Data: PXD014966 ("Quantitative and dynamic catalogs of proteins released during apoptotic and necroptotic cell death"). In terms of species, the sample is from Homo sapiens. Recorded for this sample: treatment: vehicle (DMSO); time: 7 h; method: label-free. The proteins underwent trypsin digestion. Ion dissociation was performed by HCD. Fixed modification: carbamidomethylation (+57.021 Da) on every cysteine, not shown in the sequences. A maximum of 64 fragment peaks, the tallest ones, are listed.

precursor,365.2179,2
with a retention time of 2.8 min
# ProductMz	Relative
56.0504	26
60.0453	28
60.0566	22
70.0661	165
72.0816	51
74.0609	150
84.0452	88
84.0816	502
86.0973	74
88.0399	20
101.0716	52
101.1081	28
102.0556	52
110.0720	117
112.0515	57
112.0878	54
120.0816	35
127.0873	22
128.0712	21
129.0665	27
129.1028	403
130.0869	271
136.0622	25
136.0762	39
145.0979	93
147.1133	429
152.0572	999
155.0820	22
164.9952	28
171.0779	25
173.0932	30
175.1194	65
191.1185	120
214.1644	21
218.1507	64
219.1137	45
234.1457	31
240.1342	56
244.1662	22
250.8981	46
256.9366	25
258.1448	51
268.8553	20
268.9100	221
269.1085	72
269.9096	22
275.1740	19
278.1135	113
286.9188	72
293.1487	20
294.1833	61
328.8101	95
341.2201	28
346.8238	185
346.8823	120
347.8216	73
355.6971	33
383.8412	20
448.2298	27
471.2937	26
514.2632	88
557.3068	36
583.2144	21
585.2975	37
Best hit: KQAASPK
Assignment confidence: 0.35
Precursor neutral mass: 728.421 Da
Ion assignments: 84.0816 -> imm. K-NH3, 147.1133 -> y(1), 129.1028 -> y(1)-H2O, 130.0869 -> y(1)-NH3, 70.0661 -> imm. P, 191.1185 -> b(4)-H2O^2, 84.0452 -> imm. Q-NH3, 240.1342 -> b(2)-NH3, 101.0716 -> imm. Q, 60.0453 -> imm. S, 101.1081 -> a(1), 244.1662 -> y(2)